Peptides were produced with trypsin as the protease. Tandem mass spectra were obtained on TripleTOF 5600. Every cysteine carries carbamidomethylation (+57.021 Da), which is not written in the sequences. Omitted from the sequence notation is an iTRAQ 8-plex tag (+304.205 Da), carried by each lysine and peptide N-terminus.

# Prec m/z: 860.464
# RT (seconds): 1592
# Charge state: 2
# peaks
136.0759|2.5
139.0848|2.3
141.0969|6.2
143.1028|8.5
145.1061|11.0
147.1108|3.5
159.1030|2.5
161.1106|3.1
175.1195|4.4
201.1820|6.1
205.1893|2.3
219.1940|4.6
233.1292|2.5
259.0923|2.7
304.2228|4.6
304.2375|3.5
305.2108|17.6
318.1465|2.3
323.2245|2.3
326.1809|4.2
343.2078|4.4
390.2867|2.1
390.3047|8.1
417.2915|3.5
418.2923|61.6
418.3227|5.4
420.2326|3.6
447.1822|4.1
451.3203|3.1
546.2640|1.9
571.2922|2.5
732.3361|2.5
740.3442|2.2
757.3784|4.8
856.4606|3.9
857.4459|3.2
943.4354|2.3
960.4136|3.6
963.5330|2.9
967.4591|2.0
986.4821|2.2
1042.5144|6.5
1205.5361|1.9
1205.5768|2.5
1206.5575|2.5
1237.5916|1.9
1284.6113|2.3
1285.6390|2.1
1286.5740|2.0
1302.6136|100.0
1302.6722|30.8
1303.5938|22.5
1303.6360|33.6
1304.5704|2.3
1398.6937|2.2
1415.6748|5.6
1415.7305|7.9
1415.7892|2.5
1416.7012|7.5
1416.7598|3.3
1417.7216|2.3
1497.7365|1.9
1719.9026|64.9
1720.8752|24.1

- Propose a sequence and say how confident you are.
  * IPYGEVWGGNPAR - 99%

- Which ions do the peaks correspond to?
  - 136.0759: immonium Y
- 175.1195: y1
- 305.2108: cleaved tag
- 318.1465: internal-PYG
- 326.1809: y3-NH3
- 343.2078: y3
- 390.3047: a1
- 418.2923: b1
- 571.2922: y6
- 732.3361: internal-PYGEVW
- 740.3442: y7-NH3
- 757.3784: y7
- 963.5330: b6
- 967.4591: y9-H2O
- 1042.5144: y10
- 1205.5768: y11
- 1284.6113: y12-H2O
- 1302.6136: y12
- 1719.9026: p

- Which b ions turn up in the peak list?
  b1 and b6.